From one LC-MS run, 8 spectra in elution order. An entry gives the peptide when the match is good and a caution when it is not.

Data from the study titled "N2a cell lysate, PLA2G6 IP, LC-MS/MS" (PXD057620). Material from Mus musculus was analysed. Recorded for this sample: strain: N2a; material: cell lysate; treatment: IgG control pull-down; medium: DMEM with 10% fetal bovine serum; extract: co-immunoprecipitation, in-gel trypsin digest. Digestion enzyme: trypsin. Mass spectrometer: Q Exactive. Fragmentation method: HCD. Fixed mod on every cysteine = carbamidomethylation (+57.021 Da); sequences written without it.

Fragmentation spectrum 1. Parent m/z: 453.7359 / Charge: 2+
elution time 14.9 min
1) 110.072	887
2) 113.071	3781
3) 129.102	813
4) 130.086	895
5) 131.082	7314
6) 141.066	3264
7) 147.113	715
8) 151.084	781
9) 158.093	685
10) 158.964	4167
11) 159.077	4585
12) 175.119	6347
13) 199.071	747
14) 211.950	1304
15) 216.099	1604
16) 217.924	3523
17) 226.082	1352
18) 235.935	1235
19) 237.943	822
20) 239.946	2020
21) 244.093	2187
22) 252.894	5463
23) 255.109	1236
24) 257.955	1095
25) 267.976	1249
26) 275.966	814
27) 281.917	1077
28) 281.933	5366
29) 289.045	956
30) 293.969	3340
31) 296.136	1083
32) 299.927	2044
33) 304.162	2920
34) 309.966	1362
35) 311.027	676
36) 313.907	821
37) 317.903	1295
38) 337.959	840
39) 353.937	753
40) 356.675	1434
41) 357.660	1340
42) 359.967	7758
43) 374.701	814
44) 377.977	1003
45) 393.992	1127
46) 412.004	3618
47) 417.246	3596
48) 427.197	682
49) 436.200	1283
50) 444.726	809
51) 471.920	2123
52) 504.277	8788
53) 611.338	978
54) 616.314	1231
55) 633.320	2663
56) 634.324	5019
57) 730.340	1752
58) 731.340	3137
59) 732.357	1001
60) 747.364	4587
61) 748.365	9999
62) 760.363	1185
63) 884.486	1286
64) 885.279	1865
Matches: no reliable match

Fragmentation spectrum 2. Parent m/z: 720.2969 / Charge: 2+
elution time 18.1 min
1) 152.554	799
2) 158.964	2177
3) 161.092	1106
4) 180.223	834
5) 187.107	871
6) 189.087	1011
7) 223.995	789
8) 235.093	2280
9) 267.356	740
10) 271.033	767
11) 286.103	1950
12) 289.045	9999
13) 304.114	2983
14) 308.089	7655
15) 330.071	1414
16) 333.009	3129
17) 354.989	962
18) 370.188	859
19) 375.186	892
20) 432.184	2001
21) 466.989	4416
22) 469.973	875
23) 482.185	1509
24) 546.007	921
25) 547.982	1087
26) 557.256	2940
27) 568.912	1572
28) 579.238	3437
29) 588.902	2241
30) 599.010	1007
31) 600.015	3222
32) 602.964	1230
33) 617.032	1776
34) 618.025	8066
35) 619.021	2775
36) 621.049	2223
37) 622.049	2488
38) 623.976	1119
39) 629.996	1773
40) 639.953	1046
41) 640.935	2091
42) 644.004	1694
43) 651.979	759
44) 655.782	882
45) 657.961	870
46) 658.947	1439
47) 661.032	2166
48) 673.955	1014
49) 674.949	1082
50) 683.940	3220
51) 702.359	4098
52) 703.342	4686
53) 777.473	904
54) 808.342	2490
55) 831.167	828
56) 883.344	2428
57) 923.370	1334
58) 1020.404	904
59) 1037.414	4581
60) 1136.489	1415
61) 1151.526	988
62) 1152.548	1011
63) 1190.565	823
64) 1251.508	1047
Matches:
- TSDVNDTQPPQSE with a sodium ion in place of a proton (+21.982 Da) (unlocalised)	high
Taxon: Mus musculus
Annotated peaks:
1) 152.554	799 [n/a]
2) 158.964	2177 [n/a]
3) 161.092	1106 [a2]
4) 180.223	834 [n/a]
5) 187.107	871 [n/a]
6) 189.087	1011 [b2]
7) 223.995	789 [n/a]
8) 235.093	2280 [n/a]
9) 267.356	740 [n/a]
10) 271.033	767 [n/a]
11) 286.103	1950 [b3-H2O]
12) 289.045	9999 [n/a]
13) 304.114	2983 [b3]
14) 308.089	7655 [n/a]
15) 330.071	1414 [n/a]
16) 333.009	3129 [n/a]
17) 354.989	962 [n/a]
18) 370.188	859 [n/a]
19) 375.186	892 [n/a]
20) 432.184	2001 [n/a]
21) 466.989	4416 [n/a]
22) 469.973	875 [n/a]
23) 482.185	1509 [y4]
24) 546.007	921 [n/a]
25) 547.982	1087 [n/a]
26) 557.256	2940 [n/a]
27) 568.912	1572 [n/a]
28) 579.238	3437 [y5]
29) 588.902	2241 [n/a]
30) 599.010	1007 [n/a]
31) 600.015	3222 [n/a]
32) 602.964	1230 [n/a]
33) 617.032	1776 [n/a]
34) 618.025	8066 [n/a]
35) 619.021	2775 [n/a]
36) 621.049	2223 [n/a]
37) 622.049	2488 [n/a]
38) 623.976	1119 [n/a]
39) 629.996	1773 [n/a]
40) 639.953	1046 [n/a]
41) 640.935	2091 [n/a]
42) 644.004	1694 [n/a]
43) 651.979	759 [n/a]
44) 655.782	882 [n/a]
45) 657.961	870 [n/a]
46) 658.947	1439 [n/a]
47) 661.032	2166 [n/a]
48) 673.955	1014 [n/a]
49) 674.949	1082 [n/a]
50) 683.940	3220 [n/a]
51) 702.359	4098 [n/a]
52) 703.342	4686 [n/a]
53) 777.473	904 [n/a]
54) 808.342	2490 [y7]
55) 831.167	828 [n/a]
56) 883.344	2428 [n/a]
57) 923.370	1334 [y8]
58) 1020.404	904 [n/a]
59) 1037.414	4581 [y9]
60) 1136.489	1415 [y10]
61) 1151.526	988 [n/a]
62) 1152.548	1011 [n/a]
63) 1190.565	823 [n/a]
64) 1251.508	1047 [y11]

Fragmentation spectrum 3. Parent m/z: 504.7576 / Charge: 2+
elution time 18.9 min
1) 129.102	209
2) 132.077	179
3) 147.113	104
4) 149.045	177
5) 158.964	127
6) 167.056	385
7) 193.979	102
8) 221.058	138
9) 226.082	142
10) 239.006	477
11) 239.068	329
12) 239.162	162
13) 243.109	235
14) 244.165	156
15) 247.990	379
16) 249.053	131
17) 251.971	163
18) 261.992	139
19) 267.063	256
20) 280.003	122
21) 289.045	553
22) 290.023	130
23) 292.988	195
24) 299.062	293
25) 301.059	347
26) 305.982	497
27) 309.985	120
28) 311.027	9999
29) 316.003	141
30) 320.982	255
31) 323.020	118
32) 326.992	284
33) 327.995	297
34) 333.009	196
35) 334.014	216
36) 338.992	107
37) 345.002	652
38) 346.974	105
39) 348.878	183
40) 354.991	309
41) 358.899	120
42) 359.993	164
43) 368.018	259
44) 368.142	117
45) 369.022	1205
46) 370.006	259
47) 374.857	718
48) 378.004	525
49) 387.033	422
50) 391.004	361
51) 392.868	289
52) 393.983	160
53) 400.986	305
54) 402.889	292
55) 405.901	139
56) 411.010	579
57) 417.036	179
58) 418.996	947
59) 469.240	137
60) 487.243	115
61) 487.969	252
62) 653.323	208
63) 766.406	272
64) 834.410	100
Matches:
- NQILQNEK with a sodium ion in place of a proton (+21.982 Da) (unlocalised)	very low
Annotated peaks:
1) 129.102	209 [y1-H2O]
2) 132.077	179 [n/a]
3) 147.113	104 [y1]
4) 149.045	177 [n/a]
5) 158.964	127 [n/a]
6) 167.056	385 [n/a]
7) 193.979	102 [n/a]
8) 221.058	138 [n/a]
9) 226.082	142 [b2-NH3]
10) 239.006	477 [n/a]
11) 239.068	329 [n/a]
12) 239.162	162 [n/a]
13) 243.109	235 [b2]
14) 244.165	156 [n/a]
15) 247.990	379 [n/a]
16) 249.053	131 [n/a]
17) 251.971	163 [n/a]
18) 261.992	139 [n/a]
19) 267.063	256 [n/a]
20) 280.003	122 [n/a]
21) 289.045	553 [n/a]
22) 290.023	130 [n/a]
23) 292.988	195 [n/a]
24) 299.062	293 [n/a]
25) 301.059	347 [n/a]
26) 305.982	497 [n/a]
27) 309.985	120 [n/a]
28) 311.027	9999 [n/a]
29) 316.003	141 [n/a]
30) 320.982	255 [n/a]
31) 323.020	118 [n/a]
32) 326.992	284 [n/a]
33) 327.995	297 [n/a]
34) 333.009	196 [n/a]
35) 334.014	216 [n/a]
36) 338.992	107 [n/a]
37) 345.002	652 [n/a]
38) 346.974	105 [n/a]
39) 348.878	183 [n/a]
40) 354.991	309 [n/a]
41) 358.899	120 [n/a]
42) 359.993	164 [n/a]
43) 368.018	259 [n/a]
44) 368.142	117 [n/a]
45) 369.022	1205 [n/a]
46) 370.006	259 [n/a]
47) 374.857	718 [n/a]
48) 378.004	525 [n/a]
49) 387.033	422 [n/a]
50) 391.004	361 [n/a]
51) 392.868	289 [n/a]
52) 393.983	160 [n/a]
53) 400.986	305 [n/a]
54) 402.889	292 [n/a]
55) 405.901	139 [n/a]
56) 411.010	579 [n/a]
57) 417.036	179 [n/a]
58) 418.996	947 [n/a]
59) 469.240	137 [n/a]
60) 487.243	115 [n/a]
61) 487.969	252 [n/a]
62) 653.323	208 [y5]
63) 766.406	272 [y6]
64) 834.410	100 [n/a]

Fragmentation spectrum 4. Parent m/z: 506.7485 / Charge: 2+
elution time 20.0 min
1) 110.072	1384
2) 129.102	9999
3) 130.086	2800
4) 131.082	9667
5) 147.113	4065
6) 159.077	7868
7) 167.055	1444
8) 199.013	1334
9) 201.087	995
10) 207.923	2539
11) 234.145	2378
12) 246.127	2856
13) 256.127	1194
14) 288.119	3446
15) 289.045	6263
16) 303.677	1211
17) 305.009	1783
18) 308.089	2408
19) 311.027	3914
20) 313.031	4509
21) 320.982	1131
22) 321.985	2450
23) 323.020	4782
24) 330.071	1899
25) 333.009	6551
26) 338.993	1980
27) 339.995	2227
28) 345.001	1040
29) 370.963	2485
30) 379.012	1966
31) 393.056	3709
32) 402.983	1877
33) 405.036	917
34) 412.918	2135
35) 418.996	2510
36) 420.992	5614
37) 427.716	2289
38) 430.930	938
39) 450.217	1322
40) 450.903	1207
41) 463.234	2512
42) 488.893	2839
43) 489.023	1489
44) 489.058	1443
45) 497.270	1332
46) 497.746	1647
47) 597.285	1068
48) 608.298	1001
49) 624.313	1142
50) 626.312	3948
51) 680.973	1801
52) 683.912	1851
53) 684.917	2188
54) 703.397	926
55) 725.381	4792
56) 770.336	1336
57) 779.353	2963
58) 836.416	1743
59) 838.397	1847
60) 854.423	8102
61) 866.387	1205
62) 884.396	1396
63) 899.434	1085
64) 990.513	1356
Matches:
- SAEVELQSK and a sodium ion in place of a proton (+21.982 Da), position not fixed by the fragments	high
Taxon: Mus musculus
Annotated peaks:
1) 110.072	1384 [n/a]
2) 129.102	9999 [y1-H2O]
3) 130.086	2800 [y1-NH3]
4) 131.082	9667 [a2]
5) 147.113	4065 [y1]
6) 159.077	7868 [b2]
7) 167.055	1444 [n/a]
8) 199.013	1334 [n/a]
9) 201.087	995 [n/a]
10) 207.923	2539 [n/a]
11) 234.145	2378 [y2]
12) 246.127	2856 [n/a]
13) 256.127	1194 [n/a]
14) 288.119	3446 [b3]
15) 289.045	6263 [n/a]
16) 303.677	1211 [n/a]
17) 305.009	1783 [n/a]
18) 308.089	2408 [n/a]
19) 311.027	3914 [n/a]
20) 313.031	4509 [n/a]
21) 320.982	1131 [n/a]
22) 321.985	2450 [n/a]
23) 323.020	4782 [n/a]
24) 330.071	1899 [n/a]
25) 333.009	6551 [n/a]
26) 338.993	1980 [n/a]
27) 339.995	2227 [n/a]
28) 345.001	1040 [n/a]
29) 370.963	2485 [n/a]
30) 379.012	1966 [n/a]
31) 393.056	3709 [n/a]
32) 402.983	1877 [n/a]
33) 405.036	917 [n/a]
34) 412.918	2135 [n/a]
35) 418.996	2510 [n/a]
36) 420.992	5614 [n/a]
37) 427.716	2289 [y7^2+]
38) 430.930	938 [n/a]
39) 450.217	1322 [n/a]
40) 450.903	1207 [n/a]
41) 463.234	2512 [y8^2+]
42) 488.893	2839 [n/a]
43) 489.023	1489 [n/a]
44) 489.058	1443 [n/a]
45) 497.270	1332 [n/a]
46) 497.746	1647 [prec-H2O^2+]
47) 597.285	1068 [n/a]
48) 608.298	1001 [y5-H2O]
49) 624.313	1142 [n/a]
50) 626.312	3948 [y5]
51) 680.973	1801 [n/a]
52) 683.912	1851 [n/a]
53) 684.917	2188 [n/a]
54) 703.397	926 [n/a]
55) 725.381	4792 [y6]
56) 770.336	1336 [n/a]
57) 779.353	2963 [b7]
58) 836.416	1743 [y7-H2O]
59) 838.397	1847 [a8]
60) 854.423	8102 [y7]
61) 866.387	1205 [b8]
62) 884.396	1396 [n/a]
63) 899.434	1085 [n/a]
64) 990.513	1356 [n/a]

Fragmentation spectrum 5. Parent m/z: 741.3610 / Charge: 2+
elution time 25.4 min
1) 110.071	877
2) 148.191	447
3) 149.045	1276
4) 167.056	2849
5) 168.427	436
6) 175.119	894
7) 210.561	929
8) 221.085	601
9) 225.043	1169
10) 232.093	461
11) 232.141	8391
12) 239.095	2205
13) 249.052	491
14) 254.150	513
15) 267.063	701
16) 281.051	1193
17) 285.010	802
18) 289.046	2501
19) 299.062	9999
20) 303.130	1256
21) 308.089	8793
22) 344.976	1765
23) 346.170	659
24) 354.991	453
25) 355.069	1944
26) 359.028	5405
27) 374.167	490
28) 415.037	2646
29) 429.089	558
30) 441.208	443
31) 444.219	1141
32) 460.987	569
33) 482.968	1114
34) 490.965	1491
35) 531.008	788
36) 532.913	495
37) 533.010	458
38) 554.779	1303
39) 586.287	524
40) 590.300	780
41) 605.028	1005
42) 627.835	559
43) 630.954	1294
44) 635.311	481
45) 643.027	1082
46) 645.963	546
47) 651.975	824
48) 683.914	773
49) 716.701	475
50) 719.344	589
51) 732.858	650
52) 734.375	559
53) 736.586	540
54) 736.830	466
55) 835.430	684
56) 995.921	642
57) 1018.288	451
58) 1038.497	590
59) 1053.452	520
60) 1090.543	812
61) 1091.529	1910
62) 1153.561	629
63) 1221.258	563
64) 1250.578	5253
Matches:
- SSGAAPTYFRPN[Deamidated]GR	high
Error: +1.0 ppm
Taxon: Mus musculus
Annotated peaks:
1) 110.071	877 [n/a]
2) 148.191	447 [n/a]
3) 149.045	1276 [n/a]
4) 167.056	2849 [n/a]
5) 168.427	436 [n/a]
6) 175.119	894 [y1]
7) 210.561	929 [n/a]
8) 221.085	601 [n/a]
9) 225.043	1169 [n/a]
10) 232.093	461 [b3]
11) 232.141	8391 [y2]
12) 239.095	2205 [n/a]
13) 249.052	491 [n/a]
14) 254.150	513 [n/a]
15) 267.063	701 [n/a]
16) 281.051	1193 [n/a]
17) 285.010	802 [n/a]
18) 289.046	2501 [n/a]
19) 299.062	9999 [n/a]
20) 303.130	1256 [b4]
21) 308.089	8793 [n/a]
22) 344.976	1765 [n/a]
23) 346.170	659 [a5]
24) 354.991	453 [n/a]
25) 355.069	1944 [n/a]
26) 359.028	5405 [n/a]
27) 374.167	490 [b5]
28) 415.037	2646 [n/a]
29) 429.089	558 [n/a]
30) 441.208	443 [n/a]
31) 444.219	1141 [y4]
32) 460.987	569 [n/a]
33) 482.968	1114 [n/a]
34) 490.965	1491 [n/a]
35) 531.008	788 [n/a]
36) 532.913	495 [n/a]
37) 533.010	458 [n/a]
38) 554.779	1303 [y9^2+]
39) 586.287	524 [n/a]
40) 590.300	780 [y10^2+]
41) 605.028	1005 [n/a]
42) 627.835	559 [n/a]
43) 630.954	1294 [n/a]
44) 635.311	481 [n/a]
45) 643.027	1082 [n/a]
46) 645.963	546 [n/a]
47) 651.975	824 [n/a]
48) 683.914	773 [n/a]
49) 716.701	475 [n/a]
50) 719.344	589 [n/a]
51) 732.858	650 [n/a]
52) 734.375	559 [n/a]
53) 736.586	540 [n/a]
54) 736.830	466 [n/a]
55) 835.430	684 [n/a]
56) 995.921	642 [n/a]
57) 1018.288	451 [n/a]
58) 1038.497	590 [b10]
59) 1053.452	520 [n/a]
60) 1090.543	812 [y9-H2O]
61) 1091.529	1910 [y9-NH3]
62) 1153.561	629 [n/a]
63) 1221.258	563 [n/a]
64) 1250.578	5253 [b12]

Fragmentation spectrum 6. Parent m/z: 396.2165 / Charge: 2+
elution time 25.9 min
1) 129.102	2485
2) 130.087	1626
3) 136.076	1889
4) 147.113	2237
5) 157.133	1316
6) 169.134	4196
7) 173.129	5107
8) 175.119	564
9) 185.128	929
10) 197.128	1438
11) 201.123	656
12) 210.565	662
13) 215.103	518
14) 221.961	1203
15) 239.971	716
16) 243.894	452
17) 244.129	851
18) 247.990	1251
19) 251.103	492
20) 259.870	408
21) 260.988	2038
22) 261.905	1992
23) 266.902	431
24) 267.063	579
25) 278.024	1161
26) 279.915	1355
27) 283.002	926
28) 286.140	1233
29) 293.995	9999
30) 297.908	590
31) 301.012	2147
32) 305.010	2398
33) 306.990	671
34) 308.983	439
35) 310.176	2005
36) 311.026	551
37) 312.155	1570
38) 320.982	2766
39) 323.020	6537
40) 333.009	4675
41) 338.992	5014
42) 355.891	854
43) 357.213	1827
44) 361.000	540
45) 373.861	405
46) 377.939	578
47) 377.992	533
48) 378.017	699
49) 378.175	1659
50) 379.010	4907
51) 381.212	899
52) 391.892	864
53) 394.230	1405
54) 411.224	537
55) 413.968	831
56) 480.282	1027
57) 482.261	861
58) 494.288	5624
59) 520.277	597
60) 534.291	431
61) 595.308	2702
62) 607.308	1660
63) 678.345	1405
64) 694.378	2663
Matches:
- PVDVAYK	very high
Error: -5.1 ppm
Taxon: Mus musculus
Cleavage: one end was not made by the enzyme
Annotated peaks:
1) 129.102	2485 [y1-H2O]
2) 130.087	1626 [y1-NH3]
3) 136.076	1889 [imm(Y)]
4) 147.113	2237 [y1]
5) 157.133	1316 [n/a]
6) 169.134	4196 [a2]
7) 173.129	5107 [n/a]
8) 175.119	564 [n/a]
9) 185.128	929 [n/a]
10) 197.128	1438 [b2]
11) 201.123	656 [n/a]
12) 210.565	662 [n/a]
13) 215.103	518 [n/a]
14) 221.961	1203 [n/a]
15) 239.971	716 [n/a]
16) 243.894	452 [n/a]
17) 244.129	851 [n/a]
18) 247.990	1251 [n/a]
19) 251.103	492 [n/a]
20) 259.870	408 [n/a]
21) 260.988	2038 [n/a]
22) 261.905	1992 [n/a]
23) 266.902	431 [n/a]
24) 267.063	579 [n/a]
25) 278.024	1161 [n/a]
26) 279.915	1355 [n/a]
27) 283.002	926 [n/a]
28) 286.140	1233 [int(DVA)]
29) 293.995	9999 [n/a]
30) 297.908	590 [n/a]
31) 301.012	2147 [n/a]
32) 305.010	2398 [n/a]
33) 306.990	671 [n/a]
34) 308.983	439 [n/a]
35) 310.176	2005 [y2]
36) 311.026	551 [n/a]
37) 312.155	1570 [b3]
38) 320.982	2766 [n/a]
39) 323.020	6537 [n/a]
40) 333.009	4675 [n/a]
41) 338.992	5014 [n/a]
42) 355.891	854 [n/a]
43) 357.213	1827 [n/a]
44) 361.000	540 [n/a]
45) 373.861	405 [n/a]
46) 377.939	578 [n/a]
47) 377.992	533 [n/a]
48) 378.017	699 [n/a]
49) 378.175	1659 [n/a]
50) 379.010	4907 [n/a]
51) 381.212	899 [y3]
52) 391.892	864 [n/a]
53) 394.230	1405 [n/a]
54) 411.224	537 [b4]
55) 413.968	831 [n/a]
56) 480.282	1027 [y4]
57) 482.261	861 [b5]
58) 494.288	5624 [n/a]
59) 520.277	597 [n/a]
60) 534.291	431 [n/a]
61) 595.308	2702 [y5]
62) 607.308	1660 [n/a]
63) 678.345	1405 [n/a]
64) 694.378	2663 [y6]

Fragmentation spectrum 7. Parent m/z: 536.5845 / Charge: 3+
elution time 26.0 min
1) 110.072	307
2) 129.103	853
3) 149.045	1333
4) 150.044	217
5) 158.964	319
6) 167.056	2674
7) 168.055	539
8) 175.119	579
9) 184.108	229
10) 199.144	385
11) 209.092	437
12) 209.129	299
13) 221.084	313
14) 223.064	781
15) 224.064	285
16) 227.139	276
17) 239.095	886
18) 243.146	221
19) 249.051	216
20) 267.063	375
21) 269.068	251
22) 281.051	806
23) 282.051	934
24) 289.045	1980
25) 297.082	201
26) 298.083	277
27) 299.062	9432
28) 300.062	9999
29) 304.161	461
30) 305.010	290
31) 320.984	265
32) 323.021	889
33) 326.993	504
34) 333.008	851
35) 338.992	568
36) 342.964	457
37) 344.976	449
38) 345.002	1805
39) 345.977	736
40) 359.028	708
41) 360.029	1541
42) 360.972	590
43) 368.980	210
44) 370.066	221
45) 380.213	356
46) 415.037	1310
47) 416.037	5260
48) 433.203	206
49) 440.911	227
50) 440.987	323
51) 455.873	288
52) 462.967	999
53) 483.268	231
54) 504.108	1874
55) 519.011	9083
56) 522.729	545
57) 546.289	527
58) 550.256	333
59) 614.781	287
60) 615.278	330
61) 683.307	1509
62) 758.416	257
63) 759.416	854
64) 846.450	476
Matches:
- NKHEAMITDLEER with a sodium ion in place of a proton (+21.982 Da) (unlocalised)	low
Annotated peaks:
1) 110.072	307 [imm(H)]
2) 129.103	853 [n/a]
3) 149.045	1333 [n/a]
4) 150.044	217 [n/a]
5) 158.964	319 [n/a]
6) 167.056	2674 [n/a]
7) 168.055	539 [n/a]
8) 175.119	579 [y1]
9) 184.108	229 [n/a]
10) 199.144	385 [n/a]
11) 209.092	437 [n/a]
12) 209.129	299 [n/a]
13) 221.084	313 [n/a]
14) 223.064	781 [n/a]
15) 224.064	285 [n/a]
16) 227.139	276 [n/a]
17) 239.095	886 [n/a]
18) 243.146	221 [b2]
19) 249.051	216 [n/a]
20) 267.063	375 [n/a]
21) 269.068	251 [n/a]
22) 281.051	806 [n/a]
23) 282.051	934 [n/a]
24) 289.045	1980 [n/a]
25) 297.082	201 [n/a]
26) 298.083	277 [n/a]
27) 299.062	9432 [n/a]
28) 300.062	9999 [n/a]
29) 304.161	461 [y2]
30) 305.010	290 [n/a]
31) 320.984	265 [n/a]
32) 323.021	889 [n/a]
33) 326.993	504 [n/a]
34) 333.008	851 [n/a]
35) 338.992	568 [n/a]
36) 342.964	457 [n/a]
37) 344.976	449 [n/a]
38) 345.002	1805 [n/a]
39) 345.977	736 [n/a]
40) 359.028	708 [n/a]
41) 360.029	1541 [n/a]
42) 360.972	590 [n/a]
43) 368.980	210 [n/a]
44) 370.066	221 [n/a]
45) 380.213	356 [n/a]
46) 415.037	1310 [n/a]
47) 416.037	5260 [n/a]
48) 433.203	206 [y3]
49) 440.911	227 [n/a]
50) 440.987	323 [n/a]
51) 455.873	288 [y11^3+]
52) 462.967	999 [n/a]
53) 483.268	231 [n/a]
54) 504.108	1874 [n/a]
55) 519.011	9083 [n/a]
56) 522.729	545 [b9-H2O^2+]
57) 546.289	527 [y4]
58) 550.256	333 [y9^2+]
59) 614.781	287 [y10^2+]
60) 615.278	330 [y10^2+ isotope]
61) 683.307	1509 [n/a]
62) 758.416	257 [n/a]
63) 759.416	854 [n/a]
64) 846.450	476 [n/a]

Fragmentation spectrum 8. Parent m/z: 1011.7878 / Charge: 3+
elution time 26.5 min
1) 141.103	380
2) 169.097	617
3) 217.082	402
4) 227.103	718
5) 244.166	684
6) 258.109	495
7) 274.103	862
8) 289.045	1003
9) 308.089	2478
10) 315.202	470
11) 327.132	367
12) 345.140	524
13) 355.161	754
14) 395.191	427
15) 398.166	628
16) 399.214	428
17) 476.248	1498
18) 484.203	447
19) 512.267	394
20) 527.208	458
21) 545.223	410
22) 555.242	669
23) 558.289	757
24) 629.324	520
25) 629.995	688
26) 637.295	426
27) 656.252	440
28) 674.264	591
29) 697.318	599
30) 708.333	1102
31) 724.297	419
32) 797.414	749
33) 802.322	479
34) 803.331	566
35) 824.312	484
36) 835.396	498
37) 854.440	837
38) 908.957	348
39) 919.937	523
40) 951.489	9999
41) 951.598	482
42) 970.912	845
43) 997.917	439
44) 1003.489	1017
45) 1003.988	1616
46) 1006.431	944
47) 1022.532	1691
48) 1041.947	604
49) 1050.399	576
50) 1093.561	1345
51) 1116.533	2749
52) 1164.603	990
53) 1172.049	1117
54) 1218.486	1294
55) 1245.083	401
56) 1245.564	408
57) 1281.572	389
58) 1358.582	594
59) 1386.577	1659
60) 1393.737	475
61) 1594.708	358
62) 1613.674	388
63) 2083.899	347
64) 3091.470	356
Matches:
- SEGAAEEQPEPAPAPEQEAAAPGPAAGGEAPK, carrying a sodium ion in place of a proton (+21.982 Da) at an undetermined site	high
Taxon: Mus musculus
Annotated peaks:
1) 141.103	380 [int(PA-CO)]
2) 169.097	617 [int(PA)]
3) 217.082	402 [b2]
4) 227.103	718 [int(PE)]
5) 244.166	684 [y2]
6) 258.109	495 [int(EQ)]
7) 274.103	862 [b3]
8) 289.045	1003 [n/a]
9) 308.089	2478 [n/a]
10) 315.202	470 [y3]
11) 327.132	367 [b4-H2O]
12) 345.140	524 [b4]
13) 355.161	754 [int(EQP)]
14) 395.191	427 [int(PAPE)]
15) 398.166	628 [b5-H2O]
16) 399.214	428 [y9^2+]
17) 476.248	1498 [y11^2+]
18) 484.203	447 [int(EEQP)]
19) 512.267	394 [n/a]
20) 527.208	458 [b6-H2O]
21) 545.223	410 [b6]
22) 555.242	669 [int(PEQEA)]
23) 558.289	757 [y6]
24) 629.324	520 [y7]
25) 629.995	688 [n/a]
26) 637.295	426 [n/a]
27) 656.252	440 [b7-H2O]
28) 674.264	591 [b7]
29) 697.318	599 [n/a]
30) 708.333	1102 [n/a]
31) 724.297	419 [n/a]
32) 797.414	749 [y9]
33) 802.322	479 [b8]
34) 803.331	566 [n/a]
35) 824.312	484 [n/a]
36) 835.396	498 [n/a]
37) 854.440	837 [y10]
38) 908.957	348 [n/a]
39) 919.937	523 [n/a]
40) 951.489	9999 [y11]
41) 951.598	482 [n/a]
42) 970.912	845 [n/a]
43) 997.917	439 [n/a]
44) 1003.489	1017 [n/a]
45) 1003.988	1616 [n/a]
46) 1006.431	944 [n/a]
47) 1022.532	1691 [y12]
48) 1041.947	604 [n/a]
49) 1050.399	576 [b10]
50) 1093.561	1345 [y13]
51) 1116.533	2749 [y24^2+]
52) 1164.603	990 [y14]
53) 1172.049	1117 [y25-NH3^2+]
54) 1218.486	1294 [b12]
55) 1245.083	401 [y26^2+]
56) 1245.564	408 [n/a]
57) 1281.572	389 [n/a]
58) 1358.582	594 [a14]
59) 1386.577	1659 [b14]
60) 1393.737	475 [n/a]
61) 1594.708	358 [n/a]
62) 1613.674	388 [n/a]
63) 2083.899	347 [n/a]
64) 3091.470	356 [n/a]